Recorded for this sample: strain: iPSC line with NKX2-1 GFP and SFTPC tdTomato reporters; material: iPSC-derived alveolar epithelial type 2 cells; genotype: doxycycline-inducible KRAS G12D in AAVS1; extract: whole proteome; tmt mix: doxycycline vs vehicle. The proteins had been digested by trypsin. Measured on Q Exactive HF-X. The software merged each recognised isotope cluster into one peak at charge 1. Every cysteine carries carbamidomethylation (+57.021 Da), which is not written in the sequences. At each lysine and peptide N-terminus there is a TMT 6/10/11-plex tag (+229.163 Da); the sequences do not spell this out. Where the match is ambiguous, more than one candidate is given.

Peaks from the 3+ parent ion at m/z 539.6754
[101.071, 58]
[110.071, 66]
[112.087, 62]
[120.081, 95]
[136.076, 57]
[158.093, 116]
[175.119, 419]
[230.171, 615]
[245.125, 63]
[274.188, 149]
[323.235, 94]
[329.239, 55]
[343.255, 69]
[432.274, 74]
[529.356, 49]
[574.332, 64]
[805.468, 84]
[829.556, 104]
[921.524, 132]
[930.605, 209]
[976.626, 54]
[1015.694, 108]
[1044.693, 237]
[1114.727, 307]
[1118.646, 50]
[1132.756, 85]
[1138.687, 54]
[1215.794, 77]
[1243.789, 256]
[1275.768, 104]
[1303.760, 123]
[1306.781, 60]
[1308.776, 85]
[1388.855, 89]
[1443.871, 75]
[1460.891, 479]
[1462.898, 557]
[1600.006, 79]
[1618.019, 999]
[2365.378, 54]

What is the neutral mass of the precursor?
The neutral mass is 1616.004 Da, from (m/z − 1.00728) × 3.

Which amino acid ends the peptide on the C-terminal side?
Arginine, symbol R.

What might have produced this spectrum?
LKETLAQLSR
Probability correct: 99%

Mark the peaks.
175.119 -> y1; 574.332 -> y5; 343.255 -> b1; 829.556 -> b3; 930.605 -> b4; 1114.727 -> b6; 158.093 -> y1-NH3; 245.125 -> y2-NH3; 101.071 -> Q immonium; 112.087 -> R-NH3 immonium; 230.171 -> intact tag

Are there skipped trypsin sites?
Cleavage was missed after K2, for a total of 1.

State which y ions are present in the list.
y1 and y5.

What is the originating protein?
Protein ECT2 (ECT2, Q9H8V3), residues 383 to 392.

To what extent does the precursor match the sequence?
Calculated m/z: 539.6748; error: +1.0 ppm.